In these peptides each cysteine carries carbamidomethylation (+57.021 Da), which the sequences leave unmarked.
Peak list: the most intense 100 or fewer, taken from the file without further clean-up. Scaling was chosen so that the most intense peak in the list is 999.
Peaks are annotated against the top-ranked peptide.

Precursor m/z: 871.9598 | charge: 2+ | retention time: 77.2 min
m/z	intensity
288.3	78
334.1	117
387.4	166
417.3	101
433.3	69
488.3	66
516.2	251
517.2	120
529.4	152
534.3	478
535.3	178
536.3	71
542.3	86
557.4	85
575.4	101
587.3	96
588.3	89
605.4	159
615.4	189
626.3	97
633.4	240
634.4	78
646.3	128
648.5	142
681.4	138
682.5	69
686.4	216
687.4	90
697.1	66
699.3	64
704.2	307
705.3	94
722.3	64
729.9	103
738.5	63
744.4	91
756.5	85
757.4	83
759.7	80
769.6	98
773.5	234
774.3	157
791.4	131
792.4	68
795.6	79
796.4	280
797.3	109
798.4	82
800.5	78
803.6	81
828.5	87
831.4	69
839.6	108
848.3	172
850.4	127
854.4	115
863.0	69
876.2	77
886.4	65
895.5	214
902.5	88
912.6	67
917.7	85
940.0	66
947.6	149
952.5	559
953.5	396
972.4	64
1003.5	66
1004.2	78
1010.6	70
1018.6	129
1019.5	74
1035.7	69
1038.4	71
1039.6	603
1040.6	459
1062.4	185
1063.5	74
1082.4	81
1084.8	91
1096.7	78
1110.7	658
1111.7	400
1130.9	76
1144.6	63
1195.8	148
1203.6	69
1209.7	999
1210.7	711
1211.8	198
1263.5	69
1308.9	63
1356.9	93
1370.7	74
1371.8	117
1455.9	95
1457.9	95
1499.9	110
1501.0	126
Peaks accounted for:
288.3: y2
334.1: b3
387.4: y3
417.3: b4-18
516.2: b5-18
534.3: b5 or y4
605.4: a6 or y11(2+)
615.4: b6-18
633.4: b6
634.4: b6 M+1
681.4: y5
682.5: y5 M+1
686.4: b7-18
687.4: b7-18 M+1
704.2: b7
705.3: b7 M+1
791.4: b8
792.4: b8 M+1
796.4: y6
797.3: y6 M+1
848.3: b9
863.0: precursor-18(2+)
895.5: y7
947.6: b10
952.5: y8
953.5: y8 M+1
1039.6: y9
1040.6: y9 M+1
1110.7: y10
1111.7: y10 M+1
1209.7: y11
1210.7: y11 M+1
1308.9: y12
1455.9: b14
Best hit: FADTVVASGVDFFVIR, 99%
Intensity explained: 59%
Bonds covered: 11 of 15
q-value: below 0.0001
Precursor neutral mass: 1741.905 Da
Residues the ladder does not order: F1-D3, I15-R16

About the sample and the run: The origin of the sample is Cutibacterium granulosum DSM 20700. Protease for the digest: trypsin. Instrument and fragmentation method: Orbitrap Fusion Lumos, CID. Low-resolution MS/MS; allow 0.5 m/z on fragment masses.